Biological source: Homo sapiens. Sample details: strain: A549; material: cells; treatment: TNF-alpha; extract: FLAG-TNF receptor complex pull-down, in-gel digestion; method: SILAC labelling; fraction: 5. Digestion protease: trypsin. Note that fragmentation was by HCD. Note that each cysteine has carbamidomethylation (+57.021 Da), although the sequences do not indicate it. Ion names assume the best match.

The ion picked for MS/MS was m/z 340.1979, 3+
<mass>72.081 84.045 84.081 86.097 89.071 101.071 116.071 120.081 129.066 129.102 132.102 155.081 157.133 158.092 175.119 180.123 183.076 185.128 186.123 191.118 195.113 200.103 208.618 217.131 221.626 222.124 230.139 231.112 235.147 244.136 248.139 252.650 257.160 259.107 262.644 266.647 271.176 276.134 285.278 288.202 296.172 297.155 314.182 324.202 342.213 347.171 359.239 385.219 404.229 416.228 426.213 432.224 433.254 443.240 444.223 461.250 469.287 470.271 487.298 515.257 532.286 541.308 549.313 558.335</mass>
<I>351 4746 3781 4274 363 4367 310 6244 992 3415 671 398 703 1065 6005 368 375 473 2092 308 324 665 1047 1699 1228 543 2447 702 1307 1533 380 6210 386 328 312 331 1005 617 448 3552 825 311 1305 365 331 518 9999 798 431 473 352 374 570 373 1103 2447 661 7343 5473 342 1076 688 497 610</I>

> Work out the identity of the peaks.
84.045 (Imm-Q-NH3), 84.081 (Imm-K-NH3), 86.097 (Imm-L/I), 101.071 (Imm-Q), 120.081 (Imm-F), 157.133 (internal AL-CO), 158.092 (y1-NH3+), 175.119 (y1+), 180.123 (y3++), 185.128 (internal AL), 186.123 (b2+), 200.103 (internal AQ), 222.124 (b4-H2O++), 248.139 (internal QF-CO), 257.160 (internal KQ), 266.647 (b5++), 271.176 (y2-NH3+), 276.134 (internal QF), 288.202 (y2+), 296.172 (b3-H2O+), 297.155 (b3-NH3+), 314.182 (b3+), 342.213 (y3-NH3+), 347.171 (internal QFA), 359.239 (y3+), 404.229 (internal KQF), 433.254 (a4+), 443.240 (b4-H2O+), 444.223 (b4-NH3+), 461.250 (b4+), 469.287 (y4-H2O+), 470.271 (y4-NH3+), 487.298 (y4+), 515.257 (b5-NH3+), 532.286 (b5+), 541.308 (y5-NH3+), 558.335 (y5+)

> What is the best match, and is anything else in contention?
GKQFAQALR
Confidence in the match: firm
Also possible: none in contention